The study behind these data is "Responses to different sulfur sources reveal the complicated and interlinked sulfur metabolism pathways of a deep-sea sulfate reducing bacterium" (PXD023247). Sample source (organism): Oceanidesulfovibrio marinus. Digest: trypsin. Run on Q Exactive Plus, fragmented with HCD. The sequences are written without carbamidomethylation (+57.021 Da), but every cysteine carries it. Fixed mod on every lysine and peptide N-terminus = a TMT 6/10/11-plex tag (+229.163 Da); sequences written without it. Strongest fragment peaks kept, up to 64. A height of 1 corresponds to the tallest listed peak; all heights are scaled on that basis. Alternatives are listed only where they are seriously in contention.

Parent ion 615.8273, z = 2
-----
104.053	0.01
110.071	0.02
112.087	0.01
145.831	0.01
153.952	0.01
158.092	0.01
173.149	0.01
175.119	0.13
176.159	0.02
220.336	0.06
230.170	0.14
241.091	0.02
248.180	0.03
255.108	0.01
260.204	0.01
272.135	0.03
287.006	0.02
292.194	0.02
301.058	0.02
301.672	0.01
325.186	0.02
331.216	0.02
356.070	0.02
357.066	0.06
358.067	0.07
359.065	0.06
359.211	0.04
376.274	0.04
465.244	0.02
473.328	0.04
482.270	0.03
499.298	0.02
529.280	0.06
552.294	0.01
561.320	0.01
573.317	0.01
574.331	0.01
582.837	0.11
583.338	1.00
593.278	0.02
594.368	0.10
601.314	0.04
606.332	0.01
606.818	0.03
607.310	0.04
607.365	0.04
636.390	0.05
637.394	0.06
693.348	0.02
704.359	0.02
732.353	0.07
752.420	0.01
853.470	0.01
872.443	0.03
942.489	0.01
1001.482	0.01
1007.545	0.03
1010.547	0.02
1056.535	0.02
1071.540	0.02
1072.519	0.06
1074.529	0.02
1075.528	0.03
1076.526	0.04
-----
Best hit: EGGQMPLNR
Certainty: 98%
Other candidates: nothing close
Modified residues: only the fixed ones | Monoisotopic mass: 1229.6389 Da | Precursor mass error: +0.9 ppm | Intensity explained: 23% | Source protein: Large ribosomal subunit protein uL15 (rplO, A0A6P1ZGD1) | Protein positions: 51-59 | Observed mass: 1229.640 Da | Termini: one end was not made by the enzyme
Assigned peaks:
175.12,y1
499.30,y4
872.44,y8
359.21,b1
601.31,b4
732.35,b5
942.49,b7
1056.54,b8
158.09,y1-17
272.14,y2-17
482.27,y4-17
331.22,a1
573.32,a4
704.36,a5
606.82,prec-18^2+
607.31,prec-17^2+
104.05,M immonium
112.09,R-17 immonium
230.17,cleaved tag